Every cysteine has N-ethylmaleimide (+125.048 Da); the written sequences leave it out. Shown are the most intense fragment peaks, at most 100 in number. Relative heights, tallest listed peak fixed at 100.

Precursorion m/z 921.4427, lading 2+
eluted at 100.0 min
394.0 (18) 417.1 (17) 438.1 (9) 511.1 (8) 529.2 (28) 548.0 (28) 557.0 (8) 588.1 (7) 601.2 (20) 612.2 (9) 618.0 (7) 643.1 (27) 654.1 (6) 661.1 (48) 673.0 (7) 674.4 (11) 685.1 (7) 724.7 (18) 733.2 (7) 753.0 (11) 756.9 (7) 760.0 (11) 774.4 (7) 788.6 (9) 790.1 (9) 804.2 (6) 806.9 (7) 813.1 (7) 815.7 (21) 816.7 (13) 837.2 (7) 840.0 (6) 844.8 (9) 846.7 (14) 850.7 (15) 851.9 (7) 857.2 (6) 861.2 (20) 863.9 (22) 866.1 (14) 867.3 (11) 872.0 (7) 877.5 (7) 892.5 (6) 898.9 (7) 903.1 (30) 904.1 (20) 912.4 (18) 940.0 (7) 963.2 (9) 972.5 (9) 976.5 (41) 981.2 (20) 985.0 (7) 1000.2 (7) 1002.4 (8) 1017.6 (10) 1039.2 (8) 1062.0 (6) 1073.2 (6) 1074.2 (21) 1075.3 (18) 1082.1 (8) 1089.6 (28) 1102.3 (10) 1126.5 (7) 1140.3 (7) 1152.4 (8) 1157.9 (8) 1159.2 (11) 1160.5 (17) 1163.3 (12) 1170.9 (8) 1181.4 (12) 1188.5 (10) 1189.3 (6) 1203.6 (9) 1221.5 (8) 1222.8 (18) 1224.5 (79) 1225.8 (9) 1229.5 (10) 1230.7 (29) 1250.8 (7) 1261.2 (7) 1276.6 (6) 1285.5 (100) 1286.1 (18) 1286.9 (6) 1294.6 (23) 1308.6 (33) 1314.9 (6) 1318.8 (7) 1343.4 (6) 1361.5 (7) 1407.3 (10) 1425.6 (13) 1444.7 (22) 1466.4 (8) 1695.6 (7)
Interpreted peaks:
- 417.1: y4
- 548.0: y5 +M
- 661.1: y6 +I
- 861.2: y8 +TV
- 976.5: y9 +D
- 1089.6: y10 +L
- 1188.5: y11 +V
- 1285.5: y12 +P
- 724.7: y13²⁺ +Y
- 840.0: y15²⁺ +DD
- 394.0: b3 +YDD
- 557.0: b4 +Y
- 654.1: b5 +P
- 753.0: b6 +V
- 866.1: b7 +L
- 981.2: b8 +D
- 1181.4: b10 +TV
- 1294.6: b11 +I
- 1425.6: b12 +M
- 963.2: b8-H2O
- 1163.3: b10-H2O
- 1276.6: b11-H2O
- 529.2: a4
- 643.1: y6-H2O or y12²⁺
- 912.4: prec-H2O²⁺
- 1189.3: y11 isotope
ID: YDDYPVLDTVIMGNAR, 99%
Calculated monoisotopic mass: 1840.8665 Da
Explained intensity: 39%
Bond coverage: 10 of 15
Neutral mass: 1840.871 Da

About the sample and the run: The protease here was trypsin. The instrument in this experiment was Orbitrap Fusion Lumos; ions were fragmented by CID. Fragment m/z values are accurate only to about 0.5.